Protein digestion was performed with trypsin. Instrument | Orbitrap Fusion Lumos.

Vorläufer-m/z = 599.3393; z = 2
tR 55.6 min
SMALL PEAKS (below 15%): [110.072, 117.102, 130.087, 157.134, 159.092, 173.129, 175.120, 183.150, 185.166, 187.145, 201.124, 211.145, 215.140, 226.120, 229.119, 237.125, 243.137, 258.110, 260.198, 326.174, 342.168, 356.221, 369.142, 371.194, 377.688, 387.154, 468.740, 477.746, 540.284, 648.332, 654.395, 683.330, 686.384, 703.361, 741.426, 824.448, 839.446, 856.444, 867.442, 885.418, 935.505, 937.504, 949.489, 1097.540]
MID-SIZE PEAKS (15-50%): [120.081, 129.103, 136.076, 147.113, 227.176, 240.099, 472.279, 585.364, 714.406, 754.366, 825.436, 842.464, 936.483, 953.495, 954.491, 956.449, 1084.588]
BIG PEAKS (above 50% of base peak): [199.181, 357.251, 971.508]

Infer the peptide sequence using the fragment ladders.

The precursor has m/z 599.3393 and charge 2+, which gives a neutral mass of 1196.664 Da.

y series, C-terminal residue first, counted from water plus a proton (19.018):
y1 147.113: +128.095 = K
y2 260.198: +113.085 = L/I
y3 357.251: +97.053 = P
y4 472.279: +115.028 = D
y5 585.364: +113.085 = L/I
y6 714.406: +129.042 = E
y7 842.464: +128.058 = Q
y8 971.508: +129.044 = E
y9 1084.588: +113.080 = L/I
Taking the last y ion from MH+ leaves 113.08 = L/I

b ions in order from the N-terminus, measured from a proton (1.007):
b2 227.176: +226.169 = a mass that would fit L/I + L/I
b3 356.221: +129.045 = E

The matching peptide is LLEQEIDPLK; 1196.665 Da is its calculated mass. Note that the steps do not separate L from I.

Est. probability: 0.99
Marked peaks: 147.113 (y1), 260.198 (y2), 357.251 (y3), 472.279 (y4), 585.364 (y5), 714.406 (y6), 842.464 (y7), 971.508 (y8), 1084.588 (y9), 227.176 (b2), 356.221 (b3), 129.103 (y1-H2O), 130.087 (y1-NH3), 824.448 (y7-H2O), 825.436 (y7-NH3), 953.495 (y8-H2O), 477.746 (y8-NH3^2), 199.181 (a2), 183.150 (int(PL-CO)), 201.124 (int(ID-CO)), 211.145 (int(PL)), 215.140 (int(LE-CO)), 229.119 (int(ID)), 240.099 (int(EQ-H2O)), 243.137 (int(LE)), 258.110 (int(EQ)), 326.174 (int(IDP)), 369.142 (int(EQE-H2O)), 371.194 (int(LEQ)), 387.154 (int(EQE)), 954.491 (y8-H2O 13C)